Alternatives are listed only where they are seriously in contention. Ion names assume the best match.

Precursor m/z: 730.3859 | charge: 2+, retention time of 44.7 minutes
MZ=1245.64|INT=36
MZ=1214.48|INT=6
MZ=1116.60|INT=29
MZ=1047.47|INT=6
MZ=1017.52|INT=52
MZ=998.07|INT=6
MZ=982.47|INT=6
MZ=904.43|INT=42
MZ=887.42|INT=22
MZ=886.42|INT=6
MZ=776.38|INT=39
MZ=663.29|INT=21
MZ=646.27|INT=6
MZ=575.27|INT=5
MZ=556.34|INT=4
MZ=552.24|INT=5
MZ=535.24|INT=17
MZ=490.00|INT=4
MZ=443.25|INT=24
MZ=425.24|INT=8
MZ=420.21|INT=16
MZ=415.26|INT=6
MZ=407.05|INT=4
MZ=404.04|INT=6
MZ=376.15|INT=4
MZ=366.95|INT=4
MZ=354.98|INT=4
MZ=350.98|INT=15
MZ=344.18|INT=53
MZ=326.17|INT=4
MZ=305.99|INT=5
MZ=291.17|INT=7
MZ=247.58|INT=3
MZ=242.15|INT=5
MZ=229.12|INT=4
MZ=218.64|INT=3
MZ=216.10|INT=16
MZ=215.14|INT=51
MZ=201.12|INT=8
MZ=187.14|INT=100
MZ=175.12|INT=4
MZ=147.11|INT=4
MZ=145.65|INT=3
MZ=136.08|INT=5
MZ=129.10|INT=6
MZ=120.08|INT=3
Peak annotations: y(1) 147.11, y(3) 291.17, y(4) 420.21, y(5) 535.24, y(6) 663.29, y(7) 776.38, y(8) 904.43, y(9) 1017.52, y(10) 1116.60, y(11) 1245.64, b(2) 215.14, b(3) 344.18, b(4) 443.25, y(1)-H2O 129.10, y(6)-NH3 646.27, y(8)-H2O 886.42, y(8)-NH3 887.42, b(3)-H2O 326.17, b(4)-H2O 425.24, a(2) 187.14, a(4) 415.26, int EV-CO 201.12, int EV 229.12, int LQ 242.15
Possible sequences:
1. TIEVLQLQDQ[Deamidated]GSK: high, 99%
Modifications: deamidation on Q10
Molecular formula: C62H106N16O24
Error: +0.5 ppm
Share of listed intensity explained: 83%
Bonds covered: 10 of 12
From protein: Large ribosomal subunit protein mL48 (MRPL48, Q96GC5)
Species: Homo sapiens

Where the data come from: Species sampled: Homo sapiens. The proteins were cleaved with trypsin. Method used for fragmentation: HCD.